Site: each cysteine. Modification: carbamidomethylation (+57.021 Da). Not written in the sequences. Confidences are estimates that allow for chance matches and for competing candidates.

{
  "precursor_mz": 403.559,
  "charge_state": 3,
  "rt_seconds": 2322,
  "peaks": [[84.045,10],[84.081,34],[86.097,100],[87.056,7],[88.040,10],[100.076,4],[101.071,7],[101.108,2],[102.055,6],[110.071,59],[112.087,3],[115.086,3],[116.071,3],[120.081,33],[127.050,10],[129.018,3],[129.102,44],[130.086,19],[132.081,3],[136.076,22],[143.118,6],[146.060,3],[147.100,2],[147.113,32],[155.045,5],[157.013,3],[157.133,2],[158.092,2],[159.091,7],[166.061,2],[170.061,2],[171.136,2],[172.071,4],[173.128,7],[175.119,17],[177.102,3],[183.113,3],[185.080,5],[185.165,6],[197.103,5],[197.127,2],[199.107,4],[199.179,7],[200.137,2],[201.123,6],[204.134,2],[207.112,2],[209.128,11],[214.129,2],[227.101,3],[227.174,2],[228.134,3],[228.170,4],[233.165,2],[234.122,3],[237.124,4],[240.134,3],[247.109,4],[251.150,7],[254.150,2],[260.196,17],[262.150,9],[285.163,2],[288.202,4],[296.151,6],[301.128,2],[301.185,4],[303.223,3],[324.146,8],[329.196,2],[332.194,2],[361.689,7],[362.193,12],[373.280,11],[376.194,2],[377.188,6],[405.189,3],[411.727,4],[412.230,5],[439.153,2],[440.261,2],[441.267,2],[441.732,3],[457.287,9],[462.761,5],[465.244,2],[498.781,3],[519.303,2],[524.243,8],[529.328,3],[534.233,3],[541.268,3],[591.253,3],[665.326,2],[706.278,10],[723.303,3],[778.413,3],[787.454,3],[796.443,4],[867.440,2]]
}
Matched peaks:
* 147.113 = y1 +K
* 260.196 = y2 +L
* 373.280 = y3 +I
* 787.454 = y7
* 462.761 = y8(2+) +H
* 519.303 = y9(2+) +L
* 172.071 = b2 +GN
* 723.303 = b7
* 129.102 = y1-H2O
* 130.086 = y1-NH3
* 155.045 = b2-NH3
* 405.189 = b4-NH3
* 534.233 = b5-NH3
* 591.253 = b6-NH3
* 706.278 = b7-NH3
* 439.153 = int(HEGD)
* 84.045 = immonium E-H2O
* 84.081 = immonium K-NH3
* 86.097 = immonium L/I
* 87.056 = immonium N
* 88.040 = immonium D
* 101.108 = immonium K
* 102.055 = immonium E
* 110.071 = immonium H
Sequence: GNLHEGDIILK
Posterior probability: 99%
Other contenders: none
Theoretical neutral mass: 1207.6561 Da
Matched intensity: 51%
Backbone bonds with an ion: 7 of 10
Organism: Homo sapiens
Order not shown by the fragments: G1-N2, E5-D7

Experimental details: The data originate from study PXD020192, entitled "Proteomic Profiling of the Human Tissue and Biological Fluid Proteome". This one is from Homo sapiens. Conditions of this sample: material: medulla oblongata; clinical group: normal. Proteolytic enzyme: trypsin. Instrument used: Q Exactive HF. Fragmentation used: HCD.